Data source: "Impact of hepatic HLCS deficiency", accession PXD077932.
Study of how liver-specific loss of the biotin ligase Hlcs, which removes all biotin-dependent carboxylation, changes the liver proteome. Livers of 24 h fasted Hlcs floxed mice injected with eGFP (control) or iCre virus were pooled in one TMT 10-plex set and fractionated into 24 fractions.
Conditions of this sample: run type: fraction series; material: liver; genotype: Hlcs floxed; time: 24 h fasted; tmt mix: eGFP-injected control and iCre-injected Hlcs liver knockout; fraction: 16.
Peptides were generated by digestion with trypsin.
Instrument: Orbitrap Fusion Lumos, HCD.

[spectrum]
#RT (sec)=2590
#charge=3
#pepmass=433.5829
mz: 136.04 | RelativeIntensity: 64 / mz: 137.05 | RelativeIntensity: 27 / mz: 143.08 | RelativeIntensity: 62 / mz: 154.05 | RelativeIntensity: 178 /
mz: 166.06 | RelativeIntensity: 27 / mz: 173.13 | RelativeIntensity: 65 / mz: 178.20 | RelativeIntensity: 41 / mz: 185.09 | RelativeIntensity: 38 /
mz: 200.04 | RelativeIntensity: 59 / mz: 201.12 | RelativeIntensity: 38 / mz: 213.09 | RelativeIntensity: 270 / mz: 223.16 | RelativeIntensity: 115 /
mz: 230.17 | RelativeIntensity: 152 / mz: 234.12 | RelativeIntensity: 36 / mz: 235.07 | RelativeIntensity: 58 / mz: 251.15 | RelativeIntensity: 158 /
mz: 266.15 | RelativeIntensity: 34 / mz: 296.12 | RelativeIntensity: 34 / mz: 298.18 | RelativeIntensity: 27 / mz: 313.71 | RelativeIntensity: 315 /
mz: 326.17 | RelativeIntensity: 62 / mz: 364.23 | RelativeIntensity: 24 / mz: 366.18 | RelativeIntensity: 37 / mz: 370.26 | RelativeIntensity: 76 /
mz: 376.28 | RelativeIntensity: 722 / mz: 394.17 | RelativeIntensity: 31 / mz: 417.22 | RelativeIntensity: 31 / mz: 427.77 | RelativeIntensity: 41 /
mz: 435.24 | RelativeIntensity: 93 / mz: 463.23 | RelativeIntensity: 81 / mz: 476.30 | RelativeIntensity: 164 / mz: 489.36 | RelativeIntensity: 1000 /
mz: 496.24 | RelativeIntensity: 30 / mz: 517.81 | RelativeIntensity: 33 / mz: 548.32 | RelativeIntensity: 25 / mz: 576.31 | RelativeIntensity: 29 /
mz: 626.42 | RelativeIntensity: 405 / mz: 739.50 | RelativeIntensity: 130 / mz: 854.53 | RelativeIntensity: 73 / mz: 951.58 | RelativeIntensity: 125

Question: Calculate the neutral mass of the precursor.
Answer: Mass (neutral) 1297.727 Da, computed as (m/z − 1.00728) × 3.

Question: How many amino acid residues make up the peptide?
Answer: Length: 9 residues.

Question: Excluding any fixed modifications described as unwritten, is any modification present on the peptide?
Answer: Yes. Modification entry: oxidation on M3 and a TMT 6/10/11-plex tag on K9.

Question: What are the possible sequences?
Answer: ISM[Oxidation]PDLHLK[TMT6plex]
Estimated confidence: 0.99

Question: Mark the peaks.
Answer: 173.13 [a2], 185.09 [internal PD-CO], 201.12 [b2], 213.09 [internal PD], 223.16 [internal LH-CO], 230.17 [intact tag], 235.07 [internal SM[Oxidation]], 251.15 [internal LH], 313.71 [y3++], 326.17 [internal PDL], 364.23 [internal LHL], 366.18 [internal DLH], 370.26 [y4++], 376.28 [y1], 427.77 [y5++], 463.23 [internal PDLH], 476.30 [y6++], 489.36 [y2], 496.24 [b5-CH4SO], 576.31 [internal PDLHL], 626.42 [y3], 739.50 [y4], 854.53 [y5], 951.58 [y6]

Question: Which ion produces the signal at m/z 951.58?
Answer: That peak, m/z 951.58, is y6: the last 6 residues (PDLHLK), charge 1+.

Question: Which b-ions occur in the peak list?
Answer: b2.

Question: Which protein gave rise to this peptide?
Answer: AHNAK nucleoprotein (Ahnak, E9Q616), residues 1320 to 1328.

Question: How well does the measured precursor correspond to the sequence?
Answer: Compared with the calculated m/z (433.5828), the error amounts to +0.1 ppm.